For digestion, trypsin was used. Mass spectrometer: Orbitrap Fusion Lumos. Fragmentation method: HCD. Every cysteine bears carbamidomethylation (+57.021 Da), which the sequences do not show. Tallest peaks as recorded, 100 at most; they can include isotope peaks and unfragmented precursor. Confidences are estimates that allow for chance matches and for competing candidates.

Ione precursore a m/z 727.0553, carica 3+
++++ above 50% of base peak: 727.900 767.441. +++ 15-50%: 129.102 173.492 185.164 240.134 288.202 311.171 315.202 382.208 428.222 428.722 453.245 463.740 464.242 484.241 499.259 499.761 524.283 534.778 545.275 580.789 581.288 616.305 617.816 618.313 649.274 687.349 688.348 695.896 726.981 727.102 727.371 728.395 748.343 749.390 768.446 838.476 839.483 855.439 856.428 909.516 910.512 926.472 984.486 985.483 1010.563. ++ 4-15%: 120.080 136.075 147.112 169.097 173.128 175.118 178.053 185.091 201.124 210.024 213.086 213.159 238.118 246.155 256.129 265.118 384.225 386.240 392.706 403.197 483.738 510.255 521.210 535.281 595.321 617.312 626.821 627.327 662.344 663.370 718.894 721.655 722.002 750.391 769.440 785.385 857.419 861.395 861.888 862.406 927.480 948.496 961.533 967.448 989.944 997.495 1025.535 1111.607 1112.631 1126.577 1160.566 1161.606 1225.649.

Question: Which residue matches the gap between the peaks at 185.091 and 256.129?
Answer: Subtraction gives 71.038, which matches the residue mass of alanine (A) (71.037).

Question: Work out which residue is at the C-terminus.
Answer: Lysine (K).

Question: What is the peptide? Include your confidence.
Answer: PSAFAAAAPAAAATTAAPAAAAAPAK
Probability: 0.99

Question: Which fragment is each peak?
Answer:
m/z 120.080: immonium F
m/z 129.102: y_1-H2O
m/z 147.112: y_1
m/z 185.091: b_2
m/z 201.124: y_2-NH3
m/z 238.118: b_3-H2O
m/z 240.134: AAP internal
m/z 256.129: b_3
m/z 311.171: AAAP internal
m/z 315.202: y_3
m/z 382.208: PAAAA internal
m/z 384.225: y_9++
m/z 386.240: y_4
m/z 403.197: b_4
m/z 453.245: PAAAAA internal
m/z 545.275: b_6
m/z 616.305: b_7
m/z 617.312: b_7 isotope
m/z 687.349: b_8
m/z 688.348: b_8 isotope
m/z 767.441: y_9
m/z 768.446: y_9 isotope
m/z 838.476: y_10
m/z 839.483: y_10 isotope
m/z 855.439: b_10
m/z 909.516: y_11
m/z 910.512: y_11 isotope
m/z 926.472: b_11
m/z 927.480: b_11 isotope
m/z 1010.563: y_12
m/z 1111.607: y_13